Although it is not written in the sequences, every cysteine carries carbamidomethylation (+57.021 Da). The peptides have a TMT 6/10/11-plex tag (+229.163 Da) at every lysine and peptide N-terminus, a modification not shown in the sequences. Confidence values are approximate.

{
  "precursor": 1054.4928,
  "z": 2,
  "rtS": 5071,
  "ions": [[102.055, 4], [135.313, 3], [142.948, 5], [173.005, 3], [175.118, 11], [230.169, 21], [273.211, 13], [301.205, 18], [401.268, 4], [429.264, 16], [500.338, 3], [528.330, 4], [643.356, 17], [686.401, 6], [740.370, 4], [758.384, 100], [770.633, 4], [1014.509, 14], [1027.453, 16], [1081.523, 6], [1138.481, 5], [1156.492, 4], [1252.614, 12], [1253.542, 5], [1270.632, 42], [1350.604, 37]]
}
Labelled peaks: b5 (758.384) | y11 (1350.604) | cleaved tag (230.169) | b1 (301.205) | b4 (643.356) | b2 (429.264) | y8 (1027.453) | a1 (273.211) | y1 (175.118) | b8 (1081.523) | y10 (1253.542) | y9-18 (1138.481) | y9 (1156.492) | immonium E (102.055) | b5-18 (740.370) | a2 (401.268) | b3 (528.330) | a3 (500.338)
Best hit: AQVDDPPEPVY[Phospho]ANVER
Confidence: 99%
Calculated monoisotopic mass: 2106.9826 Da
Precursor mass error: -5.5 ppm
Share of listed intensity explained: 77%
Cleavages seen: 9 of 15
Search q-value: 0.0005
Protein: Isoform 2 of Rho GTPase-activating protein 27 (Arhgap27, A2AB59-2)
Protein positions: 18-33
Species: Mus musculus
Observed mass: 2106.971 Da
Order not shown by the fragments: P9-E15

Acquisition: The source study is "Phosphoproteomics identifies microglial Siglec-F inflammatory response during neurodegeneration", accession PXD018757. Organism of origin: Mus musculus. Conditions of this sample: method: TMT labelled, phosphopeptide enrichment, LC-MS/MS; extract: phosphotyrosine enrichment. Digestion protease: trypsin. Fragmentation mode: HCD.